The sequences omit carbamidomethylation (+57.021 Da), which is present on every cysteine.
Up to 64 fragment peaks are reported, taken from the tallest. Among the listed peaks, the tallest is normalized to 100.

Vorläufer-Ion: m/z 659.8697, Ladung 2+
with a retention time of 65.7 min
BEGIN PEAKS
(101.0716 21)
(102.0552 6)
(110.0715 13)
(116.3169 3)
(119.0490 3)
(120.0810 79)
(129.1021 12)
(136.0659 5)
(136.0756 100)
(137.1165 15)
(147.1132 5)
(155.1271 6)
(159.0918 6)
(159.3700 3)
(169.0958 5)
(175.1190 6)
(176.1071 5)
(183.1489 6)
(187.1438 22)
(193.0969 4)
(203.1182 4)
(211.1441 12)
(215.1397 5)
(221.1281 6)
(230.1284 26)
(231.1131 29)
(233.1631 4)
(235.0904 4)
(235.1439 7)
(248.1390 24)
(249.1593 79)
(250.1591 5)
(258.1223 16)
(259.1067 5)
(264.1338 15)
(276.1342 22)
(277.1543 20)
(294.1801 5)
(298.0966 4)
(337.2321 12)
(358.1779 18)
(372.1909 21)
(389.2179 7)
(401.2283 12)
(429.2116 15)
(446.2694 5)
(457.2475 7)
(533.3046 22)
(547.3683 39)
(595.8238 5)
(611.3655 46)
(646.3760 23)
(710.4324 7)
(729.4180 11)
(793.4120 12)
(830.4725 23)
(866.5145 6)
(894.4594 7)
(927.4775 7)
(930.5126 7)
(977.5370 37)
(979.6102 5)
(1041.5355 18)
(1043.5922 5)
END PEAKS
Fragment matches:
155.13: y1 +K(+8)
401.23: y3 +M(ox)V
611.37: y5 +PI
710.43: y6 +V
930.51: y8 +GY
1043.59: y9 +L
276.13: b2 +QF
389.22: b3 +L
137.12: y1-H2O
337.23: y3-CH4SO
547.37: y5-CH4SO
866.51: y8-CH4SO
457.25: y8-NH3^2
258.12: b2-H2O
259.11: b2-NH3
372.19: b3-NH3
429.21: b4-NH3
101.07: a1
248.14: a2
183.15: int(PI-CO)
211.14: int(PI)
358.18: int(PIM(ox))
120.08: immonium F
136.08: immonium Y
Suggested sequence: QFLGYVPIM(ox)VK(+8)
Probability: 0.99
Mods: oxidation on M9 and a heavy SILAC label on K11 | Chemical formula: C57[13C]6H99N11[15N]2O15S | Calculated monoisotopic mass: 1317.7246 Da | Error: +0.2 ppm | Matched intensity: 51% | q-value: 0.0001 | Measured neutral mass: 1317.725 Da

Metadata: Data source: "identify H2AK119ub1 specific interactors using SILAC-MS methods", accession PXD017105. The origin of the sample is Homo sapiens. Experimental condition: strain: HEK293T; material: nuclear extract pull-down; extract: mononucleosome pull-down, in-gel digest; bait: H2AK119ub1 mononucleosome and unmodified H2A mononucleosome mixed. Digest: trypsin. These are HCD spectra acquired on Q Exactive.